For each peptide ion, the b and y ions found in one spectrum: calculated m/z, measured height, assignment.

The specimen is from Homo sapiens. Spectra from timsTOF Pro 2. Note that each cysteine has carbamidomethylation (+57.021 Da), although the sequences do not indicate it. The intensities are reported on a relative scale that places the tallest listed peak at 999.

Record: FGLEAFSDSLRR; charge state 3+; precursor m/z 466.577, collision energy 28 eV
266.17 <353> y_4++; 331.22 <293> y_2
367.20 <293> y_6++; 440.74 <527> y_7++
447.22 <217> b_4; 476.25 <697> y_8++
518.26 <230> b_5; 531.34 <213> y_4
540.78 <650> y_9++; 597.32 <196> y_10++
625.83 <999> y_11++; 733.40 <306> y_6
880.46 <285> y_7; 951.50 <242> y_8

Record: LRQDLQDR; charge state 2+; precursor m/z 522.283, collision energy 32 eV
513.28 <960> b_4; 531.29 <897> y_4
626.36 <858> b_5; 646.32 <692> y_5
754.42 <730> b_6; 774.37 <999> y_6
869.45 <448> b_7

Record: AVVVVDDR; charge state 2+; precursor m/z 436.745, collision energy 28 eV
270.18 <168> b_3; 290.15 <27> y_2
369.25 <101> b_4; 405.17 <258> y_3
504.24 <239> y_4; 603.31 <539> y_5
702.38 <999> y_6; 801.45 <132> y_7

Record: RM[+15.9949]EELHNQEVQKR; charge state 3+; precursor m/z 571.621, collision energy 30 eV
304.14 <333> b_2; 406.69 <666> b_6++
431.27 <470> y_3; 451.25 <478> y_7++
519.78 <833> y_8++; 527.74 <558> b_8++
530.34 <528> y_4; 562.23 <65> b_4
576.32 <644> y_9++; 592.26 <622> b_9++
659.38 <528> y_5; 675.31 <362> b_5
705.83 <999> b_11++; 787.44 <152> y_6
812.37 <290> b_6; 901.48 <261> y_7

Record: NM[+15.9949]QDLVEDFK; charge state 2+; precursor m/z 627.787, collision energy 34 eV
294.18 <999> y_2; 505.17 <478> b_4
538.25 <391> y_4; 618.26 <597> b_5
750.40 <565> y_6; 865.43 <467> y_7
993.49 <98> y_8

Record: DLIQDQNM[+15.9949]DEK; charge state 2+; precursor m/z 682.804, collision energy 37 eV
585.29 <999> b_5; 652.26 <771> y_5
780.32 <784> y_6; 895.35 <658> y_7
1023.40 <721> y_8; 1218.49 <278> b_10

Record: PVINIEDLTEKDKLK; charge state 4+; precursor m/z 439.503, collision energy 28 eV
197.13 <647> b_2; 388.29 <583> y_3
424.26 <481> b_4; 487.80 <721> y_8++
503.32 <537> y_4; 537.34 <426> b_5
545.31 <749> y_9++; 609.83 <999> y_10++
723.40 <546> y_12++; 760.46 <314> y_6
861.50 <721> y_7

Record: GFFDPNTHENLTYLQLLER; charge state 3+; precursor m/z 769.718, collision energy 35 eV
304.16 <353> y_2; 352.17 <441> b_3
417.25 <500> y_3; 467.19 <546> b_4
467.77 <405> y_7++; 530.33 <359> y_4
564.25 <359> b_5; 574.84 <594> y_9++
580.24 <470> b_10++; 636.79 <458> b_11++
658.39 <999> y_5; 678.29 <464> b_6
687.31 <500> b_12++; 768.84 <347> b_13++
771.47 <911> y_6; 779.34 <364> b_7
889.41 <306> b_15++; 920.98 <952> y_15++
934.54 <276> y_7; 945.95 <635> b_16++
978.49 <699> y_16++; 1035.58 <464> y_8
1052.03 <405> y_17++; 1159.48 <223> b_10
1373.61 <135> b_12